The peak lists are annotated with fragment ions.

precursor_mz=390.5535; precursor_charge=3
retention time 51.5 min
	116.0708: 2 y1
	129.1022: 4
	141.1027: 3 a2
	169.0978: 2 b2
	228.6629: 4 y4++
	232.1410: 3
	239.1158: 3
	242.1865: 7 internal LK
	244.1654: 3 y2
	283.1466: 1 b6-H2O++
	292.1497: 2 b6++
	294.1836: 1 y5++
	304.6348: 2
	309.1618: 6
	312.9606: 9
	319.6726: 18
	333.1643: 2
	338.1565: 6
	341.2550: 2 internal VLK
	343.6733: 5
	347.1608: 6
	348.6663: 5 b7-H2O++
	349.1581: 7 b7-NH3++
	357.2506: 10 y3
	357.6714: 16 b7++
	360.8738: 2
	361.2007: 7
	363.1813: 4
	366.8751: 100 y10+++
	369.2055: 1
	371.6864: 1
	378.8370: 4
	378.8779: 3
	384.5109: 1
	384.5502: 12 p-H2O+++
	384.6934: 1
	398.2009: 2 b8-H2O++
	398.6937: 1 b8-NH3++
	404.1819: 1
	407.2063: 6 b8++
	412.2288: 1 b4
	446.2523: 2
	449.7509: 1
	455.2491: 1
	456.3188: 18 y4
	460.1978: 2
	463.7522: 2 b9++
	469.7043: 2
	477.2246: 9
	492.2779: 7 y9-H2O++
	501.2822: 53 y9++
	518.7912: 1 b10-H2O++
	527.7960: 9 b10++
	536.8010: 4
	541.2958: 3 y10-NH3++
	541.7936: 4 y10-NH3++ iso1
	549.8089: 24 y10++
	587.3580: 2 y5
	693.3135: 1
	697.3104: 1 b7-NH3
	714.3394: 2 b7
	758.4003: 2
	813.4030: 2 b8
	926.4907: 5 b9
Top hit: APSRNGMVLKP
Probability correct: 0.99
Molecular formula: C50H88N16O14S | Theoretical neutral mass: 1168.6387 Da | Error: +0.0 ppm | Share of listed intensity explained: 73% | Bonds covered: 8 of 10 | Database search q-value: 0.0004 | Taxon: Homo sapiens | Observed mass: 1168.639 Da | Residues the ladder does not order: S3-R4, N5-G6

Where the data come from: The sample under study is from Homo sapiens. Experimental condition: material: peripheral blood mononuclear cells; clinical group: acute myeloid leukemia; extract: HLA-bound peptides (immunoprecipitation). The peptides were analyzed without enzymatic digestion. Fragmented using CID.